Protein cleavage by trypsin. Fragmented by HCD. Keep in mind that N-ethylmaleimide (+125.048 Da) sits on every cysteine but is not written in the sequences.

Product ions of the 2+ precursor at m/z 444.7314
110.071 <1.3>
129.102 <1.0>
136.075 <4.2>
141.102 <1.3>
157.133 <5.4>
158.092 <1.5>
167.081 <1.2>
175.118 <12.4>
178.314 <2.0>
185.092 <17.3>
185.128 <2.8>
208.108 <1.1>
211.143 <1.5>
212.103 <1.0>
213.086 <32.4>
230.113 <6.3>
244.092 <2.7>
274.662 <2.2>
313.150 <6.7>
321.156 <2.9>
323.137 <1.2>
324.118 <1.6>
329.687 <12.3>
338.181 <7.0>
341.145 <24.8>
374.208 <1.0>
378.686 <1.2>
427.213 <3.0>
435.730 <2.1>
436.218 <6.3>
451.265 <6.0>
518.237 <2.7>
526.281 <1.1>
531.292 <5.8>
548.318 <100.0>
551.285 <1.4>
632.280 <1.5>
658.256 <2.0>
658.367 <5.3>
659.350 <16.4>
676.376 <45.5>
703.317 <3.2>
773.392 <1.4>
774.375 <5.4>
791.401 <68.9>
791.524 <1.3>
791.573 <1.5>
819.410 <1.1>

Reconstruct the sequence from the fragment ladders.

The 2+ precursor ion, m/z 444.7314, has neutral mass 887.448 Da.

y ladder (C-terminus first), start = water + proton (19.018):
y1 175.118: +156.100 = R
y2 338.181: +163.063 = Y
y3 451.265: +113.084 = L/I
y4 548.318: +97.053 = P
y5 676.376: +128.058 = Q
y6 791.401: +115.025 = D
Beyond the last y ion, up to the whole peptide (MH+): 97.05 = P

b series | from N-terminus | start H+ (1.007):
b2 213.086: +212.079 = a gap, perhaps D + P
b3 341.145: +128.059 = Q
b5 551.285: +210.140 = a gap, perhaps L/I + P
The gap from the last b ion to the whole peptide (MH+, less water) is 319.16, which corresponds to a gap, perhaps R + Y

So the match is PDQPLYR, and its mass works out to 887.450 Da. Note that the steps do not separate L from I.

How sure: 0.99
Identified fragments: 136.08 = imm Y | 158.09 = y1-NH3 | 175.12 = y1 | 185.09 = a2 | 211.14 = int(PL) | 213.09 = b2 | 244.09 = int(DQ) | 274.66 = y4 2+ | 313.15 = a3 | 321.16 = y2-NH3 | 323.14 = b3-H2O | 324.12 = b3-NH3 | 338.18 = y2 | 341.15 = b3 | 374.21 = int(PLY) | 435.73 = precursor-H2O 2+ | 436.22 = precursor-NH3 2+ | 451.27 = y3 | 531.29 = y4-NH3 | 548.32 = y4 | 551.29 = b5 | 659.35 = y5-NH3 | 676.38 = y5 | 773.39 = y6-H2O | 774.38 = y6-NH3 | 791.40 = y6